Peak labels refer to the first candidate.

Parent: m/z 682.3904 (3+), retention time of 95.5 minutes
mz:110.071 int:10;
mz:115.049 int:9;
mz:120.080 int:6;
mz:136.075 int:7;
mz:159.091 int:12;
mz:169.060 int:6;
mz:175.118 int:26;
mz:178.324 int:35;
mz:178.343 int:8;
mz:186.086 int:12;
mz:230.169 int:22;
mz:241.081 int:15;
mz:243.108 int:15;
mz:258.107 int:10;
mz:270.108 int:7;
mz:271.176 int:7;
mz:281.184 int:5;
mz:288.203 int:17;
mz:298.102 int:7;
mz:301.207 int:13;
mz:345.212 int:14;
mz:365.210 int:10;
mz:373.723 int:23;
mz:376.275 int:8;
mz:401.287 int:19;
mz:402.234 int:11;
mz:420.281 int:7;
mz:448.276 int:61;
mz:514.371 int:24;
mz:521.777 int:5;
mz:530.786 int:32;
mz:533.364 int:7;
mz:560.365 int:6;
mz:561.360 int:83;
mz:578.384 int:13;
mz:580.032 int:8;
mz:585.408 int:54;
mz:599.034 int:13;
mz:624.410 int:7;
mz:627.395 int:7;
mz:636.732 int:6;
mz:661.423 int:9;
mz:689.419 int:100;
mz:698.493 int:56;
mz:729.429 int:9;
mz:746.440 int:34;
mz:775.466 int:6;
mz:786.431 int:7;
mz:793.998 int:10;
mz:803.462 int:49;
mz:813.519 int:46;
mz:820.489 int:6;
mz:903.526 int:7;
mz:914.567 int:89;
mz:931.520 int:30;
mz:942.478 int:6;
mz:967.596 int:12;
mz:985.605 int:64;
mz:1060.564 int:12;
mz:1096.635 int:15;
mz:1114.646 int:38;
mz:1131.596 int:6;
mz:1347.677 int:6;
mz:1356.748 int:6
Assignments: y(1) +R 175.12; y(2) +L 288.20; y(3) +L 401.29; y(4) +L 514.37; y(5) +A 585.41; y(6) +I 698.49; y(7) +D 813.52; y(8) +T 914.57; y(9) +A 985.61; y(10) +E 1114.65; y(13) +GGQ 1356.75; b(1) +(+229.16)-A 301.21; b(2) +F 448.28; b(3) +L 561.36; b(4) +Q 689.42; b(5) +G 746.44; b(6) +G 803.46; b(7) +Q 931.52; b(8) +E 1060.56; b(9) +A 1131.60; b(11) +TD 1347.68; y(2)-NH3 271.18; y(9)-H2O 967.60; y(10)-H2O 1096.64; b(6)-NH3 786.43; a(2) 420.28; a(3) 533.36; a(4) 661.42; a(6) 775.47; a(7) 903.53; int(GG) 115.05; int(QG) 186.09; int(QGG) 243.11; int(QE) 258.11; Imm-F 120.08; intact tag 230.17
Suggested sequence: (+229.16)-AFLQGGQEATDIALLLR, 99%
PTMs: a TMT 6/10/11-plex tag on the N-terminus; Molecular formula: C89[13C]4H154N23[15N]O27; Error: -1.3 ppm; Share of listed intensity explained: 76%; Bond coverage: 16 of 16; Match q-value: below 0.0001; Source protein: Dynactin subunit 1 (DCTN1, Q14203); Organism: Homo sapiens; Neutral mass: 2044.149 Da; Stretches of unproven order: none

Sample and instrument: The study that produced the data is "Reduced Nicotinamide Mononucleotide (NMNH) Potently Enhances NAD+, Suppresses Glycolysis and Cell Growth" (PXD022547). The sample was prepared from Homo sapiens. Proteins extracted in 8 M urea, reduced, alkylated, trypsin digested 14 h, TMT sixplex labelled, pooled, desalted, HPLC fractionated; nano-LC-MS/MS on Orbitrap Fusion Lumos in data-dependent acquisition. The sample: material: cultured cells. Digested with trypsin. Instrument = Orbitrap Fusion Lumos; fragmentation = HCD.